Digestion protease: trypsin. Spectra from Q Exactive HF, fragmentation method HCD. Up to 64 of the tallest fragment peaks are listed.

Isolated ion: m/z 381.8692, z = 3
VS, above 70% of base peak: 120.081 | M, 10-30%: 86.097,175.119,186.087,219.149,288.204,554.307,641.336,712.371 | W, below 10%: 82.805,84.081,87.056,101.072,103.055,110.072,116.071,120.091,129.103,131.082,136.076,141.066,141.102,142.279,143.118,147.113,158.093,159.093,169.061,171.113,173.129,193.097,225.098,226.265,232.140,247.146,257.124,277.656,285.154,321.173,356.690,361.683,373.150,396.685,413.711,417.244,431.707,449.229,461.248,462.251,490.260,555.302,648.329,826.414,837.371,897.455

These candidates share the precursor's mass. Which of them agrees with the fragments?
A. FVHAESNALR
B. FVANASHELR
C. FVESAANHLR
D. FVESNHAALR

Result: B, FVANASHELR. The b and y ion matches total 5 for A, 14 for B, 5 for C and 5 for D.

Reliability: 0.99
Annotation:
175.119 → y1
288.204 → y2
417.244 → y3
554.307 → y4
277.656 → y4++
641.336 → y5
321.173 → y5++
712.371 → y6
356.690 → y6++
826.414 → y7
413.711 → y7++
897.455 → y8
449.229 → y8++
247.146 → b2
158.093 → y1-NH3
219.149 → a2
143.118 → internal-VA-CO
171.113 → internal-VA
186.087 → internal-AN
225.098 → internal-SH
257.124 → internal-ANA
285.154 → internal-VAN
86.097 → L/I immonium
87.056 → N immonium
110.072 → H immonium
120.081 → F immonium